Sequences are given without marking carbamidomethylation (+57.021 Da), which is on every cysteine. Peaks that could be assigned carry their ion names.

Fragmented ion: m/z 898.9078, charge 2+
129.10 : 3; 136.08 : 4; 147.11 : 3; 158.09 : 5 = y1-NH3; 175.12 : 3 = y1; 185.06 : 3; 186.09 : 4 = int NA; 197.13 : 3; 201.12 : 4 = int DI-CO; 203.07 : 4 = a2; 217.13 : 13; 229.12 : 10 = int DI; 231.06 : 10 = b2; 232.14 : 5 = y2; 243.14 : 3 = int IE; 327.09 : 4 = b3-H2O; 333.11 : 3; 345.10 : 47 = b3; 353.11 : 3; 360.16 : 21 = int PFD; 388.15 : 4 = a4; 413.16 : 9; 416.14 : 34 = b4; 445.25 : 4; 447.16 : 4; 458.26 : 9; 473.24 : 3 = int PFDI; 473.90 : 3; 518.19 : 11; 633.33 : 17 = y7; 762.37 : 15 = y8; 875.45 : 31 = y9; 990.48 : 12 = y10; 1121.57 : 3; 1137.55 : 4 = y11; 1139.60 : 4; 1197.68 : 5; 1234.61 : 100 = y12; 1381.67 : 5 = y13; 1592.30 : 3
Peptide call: DDNAFPFDIEGSSAVGR (high)
PTMs: none | Mass error: -0.1 ppm | Share of listed intensity explained: 79% | Source protein: Laminin subunit alpha-4 (LAMA4, Q16363) | Residues: 28-44 | Measured neutral mass: 1795.801 Da | Order taken from the database: G11-V15

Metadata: Species: Homo sapiens. Conditions of this sample: health: Merkel cell carcinoma; material: extracellular vesicles (exosomes) from cell culture; strain: MCC26. Acquired with HCD fragmentation.